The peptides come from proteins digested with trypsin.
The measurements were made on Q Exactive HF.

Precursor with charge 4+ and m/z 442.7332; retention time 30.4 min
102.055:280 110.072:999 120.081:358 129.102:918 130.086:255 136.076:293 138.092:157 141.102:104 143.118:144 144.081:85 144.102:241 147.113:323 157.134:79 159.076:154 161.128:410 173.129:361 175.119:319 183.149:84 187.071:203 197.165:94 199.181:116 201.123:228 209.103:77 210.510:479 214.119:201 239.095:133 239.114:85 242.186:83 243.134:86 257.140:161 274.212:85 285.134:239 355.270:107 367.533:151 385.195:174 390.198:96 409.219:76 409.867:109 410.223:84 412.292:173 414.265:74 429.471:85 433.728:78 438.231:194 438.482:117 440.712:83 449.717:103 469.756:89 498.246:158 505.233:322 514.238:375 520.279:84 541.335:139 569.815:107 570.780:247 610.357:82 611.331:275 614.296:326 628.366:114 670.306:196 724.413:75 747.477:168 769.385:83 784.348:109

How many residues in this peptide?
The peptide is 15 residues long.

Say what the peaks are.
147.113 → y1
390.198 → y3
769.385 → y6
385.195 → y6++
449.717 → y7++
514.238 → y8++
570.780 → y9++
614.296 → y10++
409.867 → y10+++
242.186 → b2
355.270 → b3
412.292 → b4
541.335 → b5
628.366 → b6
129.102 → y1-H2O
130.086 → y1-NH3
440.712 → y7-H2O++
505.233 → y8-H2O++
670.306 → y11-NH3++
610.357 → b6-H2O
438.231 → parent-H2O++++
438.482 → parent-NH3++++
159.076 → internal-GE-CO
173.129 → internal-SL-CO
187.071 → internal-GE
201.123 → internal-SL
243.134 → internal-LE
102.055 → imm. E
110.072 → imm. H

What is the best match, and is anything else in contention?
KLLGESLEEHEINEK
Assignment confidence: near certain
Could also be: none in contention

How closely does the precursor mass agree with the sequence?
The calculated m/z equals 442.7335; accordingly, the error equals -0.8 ppm.